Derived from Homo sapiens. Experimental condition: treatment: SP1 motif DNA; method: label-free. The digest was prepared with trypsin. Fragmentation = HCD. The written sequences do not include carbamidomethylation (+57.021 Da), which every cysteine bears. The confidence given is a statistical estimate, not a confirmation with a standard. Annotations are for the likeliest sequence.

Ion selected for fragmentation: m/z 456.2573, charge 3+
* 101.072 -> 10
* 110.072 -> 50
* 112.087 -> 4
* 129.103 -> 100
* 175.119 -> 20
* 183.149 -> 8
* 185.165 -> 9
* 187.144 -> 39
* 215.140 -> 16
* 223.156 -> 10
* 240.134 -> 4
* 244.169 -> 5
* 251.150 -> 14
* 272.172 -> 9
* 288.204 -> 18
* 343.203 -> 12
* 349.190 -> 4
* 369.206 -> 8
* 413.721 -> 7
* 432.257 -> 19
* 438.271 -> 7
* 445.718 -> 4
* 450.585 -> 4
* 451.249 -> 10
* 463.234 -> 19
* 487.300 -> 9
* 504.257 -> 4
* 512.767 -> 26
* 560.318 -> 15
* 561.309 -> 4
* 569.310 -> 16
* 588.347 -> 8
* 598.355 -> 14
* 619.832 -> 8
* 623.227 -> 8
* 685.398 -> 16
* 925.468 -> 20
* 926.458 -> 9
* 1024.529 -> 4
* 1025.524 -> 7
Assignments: 175.12: y1 +R | 288.20: y2 +I | 432.26: y4 +SG | 560.32: y5 +Q | 349.19: y6^2+ +H | 925.47: y9 +GGN | 463.23: y9^2+ | 1024.53: y10 +V | 512.77: y10^2+ | 569.31: y11^2+ +L | 619.83: y12^2+ +T | 504.26: y10-NH3^2+ | 450.59: precursor-NH3^3+ | 101.07: imm Q | 110.07: imm H | 112.09: imm R-NH3
Match: KTLVGGNHQSGIR
Estimated confidence: almost certain, 99%
Modifications: none; Elemental formula: C57H99N21O18; Explained intensity: 42%; Species: Homo sapiens; Precursor neutral mass: 1365.750 Da; Order not fixed by the main ion series: G5-N7, S10-G11